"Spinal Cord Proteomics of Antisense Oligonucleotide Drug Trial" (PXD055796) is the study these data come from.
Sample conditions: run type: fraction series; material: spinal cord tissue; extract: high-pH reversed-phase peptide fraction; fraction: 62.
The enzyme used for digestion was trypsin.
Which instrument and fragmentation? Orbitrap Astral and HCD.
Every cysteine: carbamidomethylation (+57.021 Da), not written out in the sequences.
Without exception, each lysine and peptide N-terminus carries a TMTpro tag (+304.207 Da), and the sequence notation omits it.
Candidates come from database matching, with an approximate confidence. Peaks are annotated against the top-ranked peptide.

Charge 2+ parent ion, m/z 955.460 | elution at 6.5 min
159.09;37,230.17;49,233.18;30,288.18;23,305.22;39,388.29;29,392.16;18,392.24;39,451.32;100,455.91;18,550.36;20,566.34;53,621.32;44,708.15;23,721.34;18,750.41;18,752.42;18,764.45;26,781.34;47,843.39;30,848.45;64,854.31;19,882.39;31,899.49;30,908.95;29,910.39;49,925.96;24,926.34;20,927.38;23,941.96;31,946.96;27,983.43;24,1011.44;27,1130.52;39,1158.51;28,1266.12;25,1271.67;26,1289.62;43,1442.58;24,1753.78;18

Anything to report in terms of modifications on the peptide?
None.

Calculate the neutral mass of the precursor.
1908.905 Da; that is (m/z − 1.00728) times 2.

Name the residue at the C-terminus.
That is lysine (K).

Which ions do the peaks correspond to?
159.09: imm W
305.22: tag ion
392.24: b1
451.32: y1
566.34: y2
621.32: b3
752.42: y3
781.34: b4
882.39: a5
899.49: y4
910.39: b5
946.96: precursor-NH3^2
1011.44: b6
1158.51: b7
1289.62: y7
1442.58: b9-NH3

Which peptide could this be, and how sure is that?
- SNDCETFWDK 99%

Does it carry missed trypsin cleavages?
Missed sites: 0.

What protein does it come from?
C-type mannose receptor 2 (MRC2, Q9UBG0), residues 232 to 241.